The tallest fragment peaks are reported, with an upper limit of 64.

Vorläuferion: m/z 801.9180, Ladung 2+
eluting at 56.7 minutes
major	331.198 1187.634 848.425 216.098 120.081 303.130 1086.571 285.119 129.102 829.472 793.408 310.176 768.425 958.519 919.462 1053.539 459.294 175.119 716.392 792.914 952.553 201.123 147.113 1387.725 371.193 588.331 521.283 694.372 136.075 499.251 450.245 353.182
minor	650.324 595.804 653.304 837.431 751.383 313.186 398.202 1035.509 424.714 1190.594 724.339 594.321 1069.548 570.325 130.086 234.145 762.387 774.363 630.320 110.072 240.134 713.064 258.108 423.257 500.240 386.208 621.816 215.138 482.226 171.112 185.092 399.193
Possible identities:
1) TNSLTQELQEKPSK (high)
Elemental formula: C67H115N19O26 | Backbone bonds with an ion: 13 of 13 | Protein: Alpha-N-acetylneuraminate alpha-2,8-sialyltransferase ST8SIA3 (ST8SIA3, O43173) | Protein positions: 76-89 | Organism: Homo sapiens
Peak assignments:
331.198  y(3)
1187.634  y(10)
216.098  b(2)
303.130  b(3)
1086.571  y(9)
285.119  b(3)-18
129.102  y(1)-18
829.472  y(7)
793.408  prec-17^2
958.519  y(8)
459.294  y(4)
716.392  y(6)
792.914  prec-18^2
201.123  internal SL
147.113  y(1)
1387.725  y(12)
371.193  internal QEL
588.331  y(5)
694.372  y(12)^2
499.251  b(5)-18
353.182  internal QEL-18
751.383  y(13)^2
313.186  y(3)-18
398.202  b(4)-18
594.321  y(10)^2
1069.548  y(9)-17
570.325  y(5)-18
130.086  y(1)-17
234.145  y(2)
774.363  b(7)
258.108  internal QE
500.240  b(5)-17
215.138  internal LT
185.092  internal PS
399.193  b(4)-17

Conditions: Taxonomy: Homo sapiens. Fragmented using HCD.